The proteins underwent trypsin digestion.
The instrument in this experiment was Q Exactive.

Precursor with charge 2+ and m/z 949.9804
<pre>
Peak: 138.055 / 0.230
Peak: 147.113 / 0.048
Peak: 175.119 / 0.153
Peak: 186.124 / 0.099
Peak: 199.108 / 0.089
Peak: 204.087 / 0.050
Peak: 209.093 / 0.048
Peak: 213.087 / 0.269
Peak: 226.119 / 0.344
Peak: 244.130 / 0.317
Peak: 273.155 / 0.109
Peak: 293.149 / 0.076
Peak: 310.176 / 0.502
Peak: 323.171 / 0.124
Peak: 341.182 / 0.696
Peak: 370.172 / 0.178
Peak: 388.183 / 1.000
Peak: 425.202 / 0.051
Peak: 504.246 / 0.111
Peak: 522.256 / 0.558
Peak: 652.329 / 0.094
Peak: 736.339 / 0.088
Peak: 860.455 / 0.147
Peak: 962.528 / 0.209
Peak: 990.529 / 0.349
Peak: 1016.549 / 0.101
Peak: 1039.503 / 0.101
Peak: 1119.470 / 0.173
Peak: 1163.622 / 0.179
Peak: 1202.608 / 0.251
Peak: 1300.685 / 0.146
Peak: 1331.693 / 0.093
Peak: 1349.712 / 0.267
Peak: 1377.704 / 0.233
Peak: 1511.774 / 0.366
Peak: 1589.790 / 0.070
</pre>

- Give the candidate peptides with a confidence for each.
  SGKDPNHFRPAGLPDKY, 0.99

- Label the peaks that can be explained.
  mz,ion
186.124,internal-GK
213.087,internal-DP
226.119,internal-PAG
244.130,internal-KD
273.155,b3+
293.149,y2-NH3+
310.176,y2+
341.182,internal-KDP
370.172,b4-H2O+
388.183,b4+
425.202,y3+
504.246,y4-H2O+
522.256,y4+
652.329,internal-PNHFR
736.339,b7+
860.455,y8+
1016.549,y9+
1039.503,b9+
1163.622,y10+
1300.685,y11+
1349.712,a13+
1377.704,b13+
1511.774,y13+
1589.790,b15+

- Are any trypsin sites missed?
  2 missed: after K3 and K16.

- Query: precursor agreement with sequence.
  The mass error is +1.4 ppm, as the calculated m/z is 949.9790.

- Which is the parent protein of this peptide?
  Serum amyloid A protein (LOC102150143, F6ZPQ6), residues 112 to 128.